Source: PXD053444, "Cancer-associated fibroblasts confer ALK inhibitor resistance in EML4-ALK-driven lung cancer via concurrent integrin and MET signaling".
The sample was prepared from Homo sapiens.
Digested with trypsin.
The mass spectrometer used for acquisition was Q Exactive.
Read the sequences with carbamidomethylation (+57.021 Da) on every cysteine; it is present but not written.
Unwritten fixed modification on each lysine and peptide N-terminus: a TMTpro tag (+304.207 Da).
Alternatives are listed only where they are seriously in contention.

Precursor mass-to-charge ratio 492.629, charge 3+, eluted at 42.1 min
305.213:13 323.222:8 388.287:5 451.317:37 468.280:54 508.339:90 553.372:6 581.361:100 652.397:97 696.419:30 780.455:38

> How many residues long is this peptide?
Length: 8 residues.

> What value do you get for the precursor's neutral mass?
Taking the proton mass 1.00728 off the m/z and then multiplying by 3 gives 1474.865 Da.

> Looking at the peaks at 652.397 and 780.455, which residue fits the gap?
Gap 128.058: glutamine (Q), residue mass 128.059.

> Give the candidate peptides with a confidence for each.
YLAQTSGK, 0.99

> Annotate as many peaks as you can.
ion	m/z
tag ion	305.21
y1+	451.32
b1+	468.28
y2+	508.34
b2+	581.36
b3+	652.40
y4+	696.42
b4+	780.46

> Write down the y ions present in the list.
y1, y2 and y4.

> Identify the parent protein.
Glutathione peroxidase 7 (GPX7, Q96SL4), residues 131 to 138.

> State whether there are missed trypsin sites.
None were missed.

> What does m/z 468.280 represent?
What appears at m/z 468.280 is b1+, namely the first residue (Y), charge 1+.